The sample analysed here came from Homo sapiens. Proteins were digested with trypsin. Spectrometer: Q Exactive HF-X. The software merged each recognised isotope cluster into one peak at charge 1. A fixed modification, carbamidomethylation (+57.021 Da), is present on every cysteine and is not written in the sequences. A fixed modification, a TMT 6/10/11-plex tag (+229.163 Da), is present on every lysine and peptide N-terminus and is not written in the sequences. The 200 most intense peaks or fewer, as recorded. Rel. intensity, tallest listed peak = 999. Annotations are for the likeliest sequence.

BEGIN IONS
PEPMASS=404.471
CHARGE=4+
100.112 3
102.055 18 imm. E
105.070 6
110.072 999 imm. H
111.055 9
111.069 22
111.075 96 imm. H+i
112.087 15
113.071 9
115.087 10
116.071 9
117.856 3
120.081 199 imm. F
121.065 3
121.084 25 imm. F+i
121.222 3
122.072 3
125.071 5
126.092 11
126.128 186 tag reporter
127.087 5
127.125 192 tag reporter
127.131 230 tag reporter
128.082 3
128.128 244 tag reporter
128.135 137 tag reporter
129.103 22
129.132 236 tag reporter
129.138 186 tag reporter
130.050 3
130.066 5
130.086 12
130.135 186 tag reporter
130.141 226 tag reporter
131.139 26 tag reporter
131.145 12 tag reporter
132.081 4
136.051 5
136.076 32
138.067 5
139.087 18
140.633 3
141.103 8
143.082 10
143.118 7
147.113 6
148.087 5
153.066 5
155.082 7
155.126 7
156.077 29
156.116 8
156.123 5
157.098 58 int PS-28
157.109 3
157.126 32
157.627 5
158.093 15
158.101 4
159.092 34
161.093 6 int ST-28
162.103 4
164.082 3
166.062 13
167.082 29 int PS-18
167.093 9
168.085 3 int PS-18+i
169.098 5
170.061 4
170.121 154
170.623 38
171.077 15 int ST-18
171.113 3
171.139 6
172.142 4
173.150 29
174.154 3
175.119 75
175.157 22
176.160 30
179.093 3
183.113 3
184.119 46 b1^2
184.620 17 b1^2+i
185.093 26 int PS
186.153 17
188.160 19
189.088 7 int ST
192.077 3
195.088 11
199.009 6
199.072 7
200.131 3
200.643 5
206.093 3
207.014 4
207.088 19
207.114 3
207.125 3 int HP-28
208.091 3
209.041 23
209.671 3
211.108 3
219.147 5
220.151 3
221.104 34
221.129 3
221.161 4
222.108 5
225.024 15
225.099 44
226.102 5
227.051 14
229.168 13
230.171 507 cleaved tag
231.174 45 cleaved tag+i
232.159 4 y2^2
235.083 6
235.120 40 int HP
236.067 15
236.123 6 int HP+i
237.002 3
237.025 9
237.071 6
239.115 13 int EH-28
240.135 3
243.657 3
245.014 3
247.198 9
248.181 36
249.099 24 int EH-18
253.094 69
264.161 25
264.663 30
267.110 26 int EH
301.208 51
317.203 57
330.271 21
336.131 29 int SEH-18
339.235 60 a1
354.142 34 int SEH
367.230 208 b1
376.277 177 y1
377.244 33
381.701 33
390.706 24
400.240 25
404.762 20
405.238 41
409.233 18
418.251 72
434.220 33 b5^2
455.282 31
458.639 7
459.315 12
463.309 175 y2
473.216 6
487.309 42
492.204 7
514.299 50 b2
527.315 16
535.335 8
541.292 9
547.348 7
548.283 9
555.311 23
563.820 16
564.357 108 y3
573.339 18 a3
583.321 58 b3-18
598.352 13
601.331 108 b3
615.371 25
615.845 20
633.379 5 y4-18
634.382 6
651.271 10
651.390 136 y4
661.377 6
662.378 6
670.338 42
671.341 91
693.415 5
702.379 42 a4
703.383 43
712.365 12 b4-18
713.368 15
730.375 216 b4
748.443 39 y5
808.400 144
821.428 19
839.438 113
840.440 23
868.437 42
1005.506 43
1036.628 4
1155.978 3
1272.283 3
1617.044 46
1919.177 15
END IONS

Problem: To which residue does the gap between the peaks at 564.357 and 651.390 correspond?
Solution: The residue matching the gap of 87.033 is serine (S), residue mass 87.032.

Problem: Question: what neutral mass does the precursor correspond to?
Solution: Mass (neutral) 1613.855 Da, computed as (m/z − 1.00728) × 4.

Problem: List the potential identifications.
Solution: HFSEHPSTSK
Probability: 0.99

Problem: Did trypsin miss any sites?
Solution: There are none.

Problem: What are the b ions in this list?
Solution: b1, b2, b3, b4 and b5.

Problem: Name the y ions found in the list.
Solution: y1, y2, y3, y4 and y5.

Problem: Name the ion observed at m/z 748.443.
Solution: m/z 748.443 is labelled y5, which refers to the last 5 residues (PSTSK), charge 1+.